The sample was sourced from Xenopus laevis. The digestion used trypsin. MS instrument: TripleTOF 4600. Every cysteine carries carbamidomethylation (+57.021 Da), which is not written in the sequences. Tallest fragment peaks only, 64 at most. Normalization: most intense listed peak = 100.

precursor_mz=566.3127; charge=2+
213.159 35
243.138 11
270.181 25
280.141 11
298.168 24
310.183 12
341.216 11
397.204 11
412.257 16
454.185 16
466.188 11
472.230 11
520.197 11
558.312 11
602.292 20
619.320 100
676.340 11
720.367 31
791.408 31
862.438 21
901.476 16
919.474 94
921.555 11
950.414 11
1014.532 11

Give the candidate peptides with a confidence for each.
1. VLGAATPPYSR 0.99

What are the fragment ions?
213.16 -> b2 | 270.18 -> b3 | 341.22 -> b4 | 412.26 -> b5 | 602.29 -> y5-17 | 619.32 -> y5 | 720.37 -> y6 | 791.41 -> y7 | 862.44 -> y8 | 919.47 -> y9 | 1014.53 -> y10-18

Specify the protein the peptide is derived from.
Peptide deformylase (XELAEV_18024911mg, A0A974HLE6), residues 62 to 72; number of other genes with the same peptide: 1.